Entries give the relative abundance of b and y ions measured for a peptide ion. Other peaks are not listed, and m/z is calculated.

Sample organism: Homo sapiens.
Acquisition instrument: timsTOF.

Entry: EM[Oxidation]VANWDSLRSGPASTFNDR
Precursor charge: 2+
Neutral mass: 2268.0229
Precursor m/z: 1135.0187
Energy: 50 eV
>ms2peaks
  404.189 0.80 y3
  907.427 0.50 y8
  964.448 1.00 y9
  1051.480 0.21 y10
  1062.456 0.78 b9
  1305.589 0.24 b11
//

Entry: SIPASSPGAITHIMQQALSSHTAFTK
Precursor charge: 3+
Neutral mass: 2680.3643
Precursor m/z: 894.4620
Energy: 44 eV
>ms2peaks
  201.123 0.52 b2
  395.229 0.37 y3
  466.266 0.17 y4
  560.293 0.43 b12^2
  567.314 0.70 y5
  682.356 0.45 b14^2
  704.373 1.00 y6
  791.405 0.43 y7
  810.414 0.35 b16^2
  878.437 0.42 y8
  900.957 0.52 y16^2
  989.507 0.26 b20^2
  991.521 0.38 y9
  1021.528 0.54 y19^2
  1062.558 0.62 y10
  1070.054 0.62 y20^2
  1113.570 0.73 y21^2
  1157.086 0.36 y22^2
  1190.616 0.09 y11
  1192.605 0.54 y23^2
  1241.131 0.54 y24^2
  1491.762 0.27 b15
//

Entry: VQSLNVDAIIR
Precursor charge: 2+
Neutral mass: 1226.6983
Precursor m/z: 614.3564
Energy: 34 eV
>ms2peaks
  401.287 0.62 y3
  428.250 0.59 b4
  472.324 0.41 y4
  542.293 0.57 b5
  587.351 0.73 y5
  641.362 0.67 b6
  686.420 0.79 y6
  800.462 0.94 y7
  913.547 0.81 y8
  1000.579 1.00 y9
  1128.637 0.57 y10
//

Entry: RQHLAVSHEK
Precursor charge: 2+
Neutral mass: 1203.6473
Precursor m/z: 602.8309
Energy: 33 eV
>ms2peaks
  413.214 0.48 y3
  599.315 0.08 y5
  606.347 0.58 b5
  705.415 0.93 b6
  792.448 1.00 b7
  929.506 0.62 b8
  1058.549 0.23 b9
//